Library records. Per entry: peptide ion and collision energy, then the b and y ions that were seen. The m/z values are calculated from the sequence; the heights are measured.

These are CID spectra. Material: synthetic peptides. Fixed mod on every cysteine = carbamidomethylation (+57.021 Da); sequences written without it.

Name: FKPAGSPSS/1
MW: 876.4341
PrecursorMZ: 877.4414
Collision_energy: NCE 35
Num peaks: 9
290.135 3 y3
444.261 2 b4
501.282 3 b5
505.225 1 y6
588.314 23 b6
602.278 100 y7
685.367 1 b7
730.373 2 y8
772.399 16 b8

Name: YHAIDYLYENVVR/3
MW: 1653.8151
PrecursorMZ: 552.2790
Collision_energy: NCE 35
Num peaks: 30
175.119 11 y1
244.153 2 y4^2+
274.187 28 y2
301.130 1 b2
308.674 5 y5^2+
372.167 1 b3
373.256 13 y3
382.174 11 b6^2+
390.206 100 y6^2+
438.716 87 b7^2+
446.748 12 y7^2+
485.251 1 b4
487.299 53 y4
520.248 40 b8^2+
528.280 3 y8^2+
584.769 24 b9^2+
585.793 37 y9^2+
600.278 7 b5
616.341 73 y5
641.791 8 b10^2+
642.335 11 y10^2+
677.854 10 y11^2+
691.325 50 b11^2+
740.859 37 b12^2+
763.341 47 b6
779.405 80 y6
876.425 63 b7
892.489 2 y7
1039.488 7 b8
1055.552 2 y8

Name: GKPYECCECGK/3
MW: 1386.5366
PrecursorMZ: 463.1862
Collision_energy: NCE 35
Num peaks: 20
186.124 21 b2
204.134 2 y2
288.145 4 b5^2+
327.123 5 y5^2+
364.165 10 y3
368.160 9 b6^2+
407.138 20 y6^2+
446.240 7 b4
448.175 7 b7^2+
471.659 1 y7^2+
493.208 16 y4
512.697 3 b8^2+
553.191 3 y8^2+
575.282 8 b5
592.712 12 b9^2+
601.717 100 y9^2+
621.223 4 b10^2+
653.238 20 y5
735.313 2 b6
813.269 5 y6

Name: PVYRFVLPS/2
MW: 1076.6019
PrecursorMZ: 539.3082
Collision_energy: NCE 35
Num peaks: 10
197.128 1 b2
203.103 36 y2
316.187 9 y3
381.719 2 b6^2+
438.261 10 b7^2+
486.787 24 b8^2+
516.293 2 b4
762.430 20 b6
875.514 100 b7
881.488 9 y7

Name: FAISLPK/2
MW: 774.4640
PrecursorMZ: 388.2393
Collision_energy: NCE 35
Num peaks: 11
219.113 46 b2
244.166 7 y2
279.186 3 y5^2+
332.197 6 b3
357.250 3 y3
419.229 2 b4
444.282 30 y4
532.313 1 b5
557.366 100 y5
628.403 15 y6
629.366 5 b6

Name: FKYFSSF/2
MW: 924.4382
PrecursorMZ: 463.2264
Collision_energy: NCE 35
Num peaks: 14
166.086 60 y1
253.118 29 y2
276.171 13 b2
337.171 1 b5^2+
340.150 25 y3
380.687 17 b6^2+
389.692 7 y6^2+
439.234 38 b3
487.219 29 y4
586.302 35 b4
650.282 12 y5
673.334 35 b5
760.366 100 b6
778.377 2 y6

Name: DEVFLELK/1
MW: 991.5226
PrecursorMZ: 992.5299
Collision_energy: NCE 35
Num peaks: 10
344.145 10 b3
389.239 13 y3
491.214 22 b4
502.324 21 y4
604.298 29 b5
649.392 43 y5
733.340 86 b6
748.460 63 y6
846.424 47 b7
877.503 100 y7

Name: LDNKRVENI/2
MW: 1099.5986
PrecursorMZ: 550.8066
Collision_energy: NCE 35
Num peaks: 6
428.238 14 b7^2+
436.751 100 y7^2+
485.259 38 b8^2+
494.265 62 y8^2+
630.357 10 y5
855.468 14 b7

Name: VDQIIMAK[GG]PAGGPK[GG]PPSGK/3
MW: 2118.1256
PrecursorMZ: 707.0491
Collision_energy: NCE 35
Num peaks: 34
215.103 1 b2
243.140 1 y5^2+
343.161 14 b3
388.219 1 y4
412.735 6 y7^2+
441.246 4 y8^2+
456.245 13 b4
469.756 8 y9^2+
485.272 16 y5
505.275 1 y10^2+
553.801 29 y11^2+
555.802 1 b9^2+
569.329 15 b5
619.832 1 b11^2+
648.342 1 b12^2+
674.870 28 y12^2+
696.869 3 b13^2+
700.370 2 b6
727.410 2 y6
771.407 8 b7
775.909 31 y14^2+
817.938 2 b14^2+
824.462 6 y7
832.451 100 y15^2+
881.484 3 y8
888.993 31 y16^2+
938.505 4 y9
953.022 3 y17^2+
987.017 1 b18^2+
1009.543 1 y10
1010.536 2 y18^2+
1013.545 9 b8
1106.595 11 y11
1181.635 1 b10

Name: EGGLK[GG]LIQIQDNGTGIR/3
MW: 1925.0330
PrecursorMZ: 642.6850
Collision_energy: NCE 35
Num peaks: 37
244.093 7 b3
288.203 4 y2
300.161 3 b5^2+
309.172 2 y6^2+
345.224 16 y3
356.703 21 b6^2+
357.177 21 b4
413.245 12 b7^2+
430.715 26 y8^2+
446.272 12 y4
477.274 16 b8^2+
487.257 76 y9^2+
503.294 28 y5
533.816 38 b9^2+
551.286 84 y10^2+
597.846 92 b10^2+
599.315 39 b5
607.828 80 y11^2+
617.337 26 y6
655.359 18 b11^2+
664.370 54 y12^2+
712.399 27 b6
732.363 100 y7
740.891 3 b13^2+
785.439 64 y13^2+
791.415 6 b14^2+
819.926 4 b15^2+
825.483 33 b7
841.981 10 y14^2+
860.422 83 y8
870.492 13 y15^2+
876.468 10 b16^2+
899.003 6 y16^2+
953.541 23 b8
973.506 39 y9
1066.625 8 b9
1101.565 5 y10

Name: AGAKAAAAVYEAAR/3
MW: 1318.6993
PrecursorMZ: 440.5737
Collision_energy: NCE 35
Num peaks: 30
129.066 2 b2
159.100 2 y3^2+
175.119 9 y1
235.640 2 b6^2+
246.156 11 y2
271.158 1 b7^2+
305.153 100 y5^2+
306.677 14 b8^2+
317.193 36 y3
328.198 4 b4
354.687 33 y6^2+
356.211 75 b9^2+
390.206 5 y7^2+
399.235 2 b5
425.725 10 y8^2+
446.236 30 y4
461.243 2 y9^2+
470.272 1 b6
502.264 32 b11^2+
537.783 27 b12^2+
541.309 7 b7
560.809 6 y11^2+
573.301 12 b13^2+
596.328 4 y12^2+
609.299 90 y5
612.346 66 b8
624.838 1 y13^2+
708.367 8 y6
711.415 75 b9
874.478 2 b10